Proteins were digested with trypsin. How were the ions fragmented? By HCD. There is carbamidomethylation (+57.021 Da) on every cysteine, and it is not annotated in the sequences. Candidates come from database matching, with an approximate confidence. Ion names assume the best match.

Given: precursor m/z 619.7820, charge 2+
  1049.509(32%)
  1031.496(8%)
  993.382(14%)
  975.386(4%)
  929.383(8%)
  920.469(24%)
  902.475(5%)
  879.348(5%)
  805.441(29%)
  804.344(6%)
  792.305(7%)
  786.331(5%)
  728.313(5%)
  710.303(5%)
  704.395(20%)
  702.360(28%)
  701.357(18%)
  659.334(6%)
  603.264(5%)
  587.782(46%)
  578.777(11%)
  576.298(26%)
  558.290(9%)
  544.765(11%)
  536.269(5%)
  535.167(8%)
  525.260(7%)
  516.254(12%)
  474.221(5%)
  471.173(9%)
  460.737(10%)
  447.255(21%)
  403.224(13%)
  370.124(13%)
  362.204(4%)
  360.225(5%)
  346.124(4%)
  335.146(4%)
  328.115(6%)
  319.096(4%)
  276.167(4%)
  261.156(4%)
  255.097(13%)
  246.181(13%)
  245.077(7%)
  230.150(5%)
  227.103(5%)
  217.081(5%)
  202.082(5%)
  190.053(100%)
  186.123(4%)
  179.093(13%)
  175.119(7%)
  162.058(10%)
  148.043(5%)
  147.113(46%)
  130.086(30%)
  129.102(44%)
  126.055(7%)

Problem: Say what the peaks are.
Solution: 147.11 (y1); 246.18 (y2); 360.23 (y3); 447.26 (y4); 576.30 (y5); 704.40 (y6); 805.44 (y7); 403.22 (y7++); 920.47 (y8); 460.74 (y8++); 1049.51 (y9); 525.26 (y9++); 190.05 (b1); 319.10 (b2); 535.17 (b4); 792.31 (b6); 879.35 (b7); 993.38 (b8); 129.10 (y1-H2O); 130.09 (y1-NH3); 558.29 (y5-H2O); 1031.50 (y9-H2O); 516.25 (y9-H2O++); 255.10 (b2-CH4SO); 370.12 (b3-CH4SO); 471.17 (b4-CH4SO); 728.31 (b6-CH4SO); 929.38 (b8-CH4SO); 162.06 (a1); 587.78 (prec-CH4SO++); 202.08 (internal-SN); 217.08 (internal-DT); 230.15 (internal-TK); 245.08 (internal-ED); 328.12 (internal-EDT-H2O); 346.12 (internal-EDT); 474.22 (internal-EDTK)

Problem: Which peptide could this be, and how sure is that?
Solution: {"[Acetyl]-M[Oxidation]EDTKESNVK": 0.99}

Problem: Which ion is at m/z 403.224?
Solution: m/z 403.224 = y7++; the last 7 residues (TKESNVK), charge 2+.

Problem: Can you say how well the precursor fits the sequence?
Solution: Error -0.2 ppm vs. calculated m/z 619.7821.